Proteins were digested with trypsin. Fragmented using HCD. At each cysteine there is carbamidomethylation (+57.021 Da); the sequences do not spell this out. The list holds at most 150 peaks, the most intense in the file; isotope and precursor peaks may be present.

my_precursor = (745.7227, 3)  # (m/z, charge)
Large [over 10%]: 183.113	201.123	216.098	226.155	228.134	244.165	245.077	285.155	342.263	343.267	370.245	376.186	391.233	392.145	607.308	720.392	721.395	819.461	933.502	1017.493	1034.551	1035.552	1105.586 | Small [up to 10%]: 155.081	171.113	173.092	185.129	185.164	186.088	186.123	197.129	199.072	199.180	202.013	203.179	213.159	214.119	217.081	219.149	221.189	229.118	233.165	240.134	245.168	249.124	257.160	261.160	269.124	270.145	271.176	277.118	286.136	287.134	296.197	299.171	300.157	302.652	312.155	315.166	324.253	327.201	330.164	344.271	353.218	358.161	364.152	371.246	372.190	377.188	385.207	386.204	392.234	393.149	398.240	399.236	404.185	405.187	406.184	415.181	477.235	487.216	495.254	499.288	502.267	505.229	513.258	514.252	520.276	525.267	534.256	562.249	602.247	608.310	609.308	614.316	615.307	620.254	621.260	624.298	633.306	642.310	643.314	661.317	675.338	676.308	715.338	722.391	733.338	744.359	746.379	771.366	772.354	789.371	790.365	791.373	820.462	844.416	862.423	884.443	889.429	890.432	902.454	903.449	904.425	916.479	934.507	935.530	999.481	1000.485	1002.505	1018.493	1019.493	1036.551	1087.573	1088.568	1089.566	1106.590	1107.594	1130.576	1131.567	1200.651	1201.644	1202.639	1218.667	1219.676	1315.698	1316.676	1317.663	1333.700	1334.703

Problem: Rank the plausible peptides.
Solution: GAVGIDEFLDIATNVLSEFPK
Posterior probability: 0.99
Alternative assignments: none in contention

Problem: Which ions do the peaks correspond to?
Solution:
- y2+, 244.17
- y6+, 720.39
- y5+, 607.31
- y3+, 391.23
- b4+, 285.16
- internal DE, 245.08
- y9+, 1034.55
- b10+, 1017.49
- y6+ isotope, 721.40
- internal DEF, 392.15
- y8+, 933.50
- y10+, 1105.59
- b3+, 228.13
- internal TN, 216.10
- y7+, 819.46
- a5+, 370.25
- internal LS-H2O, 183.11
- internal LS, 201.12
- y2-H2O+, 226.16
- internal FLD, 376.19
- y9+ isotope, 1035.55
- y5+ isotope, 608.31
- b5+, 398.24
- internal ID, 229.12
- b10+ isotope, 1018.49
- y10-NH3+, 1088.57
- y10+ isotope, 1106.59
- y8+ isotope, 934.51
- internal IDEF, 505.23
- y10-H2O+, 1087.57
- y2+ isotope, 245.17
- internal SE, 217.08
- y4+, 520.28
- a4+, 257.16
- internal NV-CO, 186.12
- internal AV, 171.11
- internal LSE-H2O, 312.16
- y7+ isotope, 820.46
- internal NV, 214.12
- b8+, 789.37
- y12+, 1333.70
- internal TNV, 315.17
- internal ATNV, 386.20
- y3+ isotope, 392.23
- b10-H2O+, 999.48
- b7+, 642.31
- internal GIDE, 415.18
- internal FL-CO, 233.17
- b9+, 902.45
- internal VGID, 385.21
- internal LSE, 330.16
- internal EF, 277.12
- y12-NH3+, 1316.68
- internal FL, 261.16
- y10-NH3+ isotope, 1089.57
- y12-H2O+, 1315.70
- y11-NH3+, 1201.64
- internal SEF, 364.15
- internal ATN, 287.13
- y12+ isotope, 1334.70
- internal LSEF, 477.24
- internal NVL, 327.20
- b7-H2O+, 624.30
- a7+, 614.32
- y4-H2O+, 502.27
- y11+, 1218.67
- internal DEF isotope, 393.15
- y8-NH3+, 916.48
- y11-H2O+, 1200.65
- b8-H2O+, 771.37
- internal EF-CO, 249.12
- internal AT, 173.09
- b11+, 1130.58
- b10+ 2nd isotope, 1019.49
- y10+ 2nd isotope, 1107.59
- internal IA, 185.13
- internal VL-CO, 185.16
- internal IDE, 358.16
- y9+ 2nd isotope, 1036.55
- y5+ 2nd isotope, 609.31
- internal SE-H2O, 199.07
- b7+ isotope, 643.31
- internal AT-H2O, 155.08
- internal FLD isotope, 377.19
- a5+ isotope, 371.25
- b10-H2O+ isotope, 1000.49
- internal VL, 213.16
- b9-H2O+, 884.44
- b6-H2O+, 495.25
- y11-NH3+ isotope, 1202.64
- internal ATN-H2O, 269.12
- y11+ isotope, 1219.68
- internal DIA, 300.16